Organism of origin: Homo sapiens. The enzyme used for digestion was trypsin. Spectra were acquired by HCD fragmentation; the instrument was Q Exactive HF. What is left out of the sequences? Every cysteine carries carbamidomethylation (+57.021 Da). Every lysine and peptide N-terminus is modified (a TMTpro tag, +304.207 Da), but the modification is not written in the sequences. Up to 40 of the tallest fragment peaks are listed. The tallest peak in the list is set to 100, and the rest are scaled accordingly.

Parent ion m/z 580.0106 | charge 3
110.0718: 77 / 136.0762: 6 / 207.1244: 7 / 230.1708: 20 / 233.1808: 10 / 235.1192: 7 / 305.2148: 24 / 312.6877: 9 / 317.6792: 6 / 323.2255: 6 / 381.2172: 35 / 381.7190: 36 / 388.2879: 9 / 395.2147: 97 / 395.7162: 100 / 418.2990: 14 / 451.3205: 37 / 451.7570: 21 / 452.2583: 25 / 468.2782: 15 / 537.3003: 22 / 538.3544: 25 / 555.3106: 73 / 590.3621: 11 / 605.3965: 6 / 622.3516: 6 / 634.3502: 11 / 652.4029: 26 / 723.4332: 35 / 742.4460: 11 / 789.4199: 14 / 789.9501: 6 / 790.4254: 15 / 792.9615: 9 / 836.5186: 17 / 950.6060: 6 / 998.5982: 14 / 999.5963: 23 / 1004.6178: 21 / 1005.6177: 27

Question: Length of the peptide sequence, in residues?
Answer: Peptide length = 10 residues.

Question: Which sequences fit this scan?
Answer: YSPHLLANSK
Match confidence: 99%

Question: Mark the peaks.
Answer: 110.0718 immonium H; 136.0762 immonium Y; 207.1244 internal-PH-28; 235.1192 internal-PH; 305.2148 intact tag; 395.2147 b4^2; 451.3205 y1; 451.7570 b5^2; 468.2782 b1; 537.3003 b2-18; 538.3544 y2; 555.3106 b2; 634.3502 b3-18; 723.4332 y4; 789.4199 b4; 836.5186 y5

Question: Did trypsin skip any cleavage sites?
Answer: It has none.

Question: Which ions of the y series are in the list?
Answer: y1, y2, y4 and y5.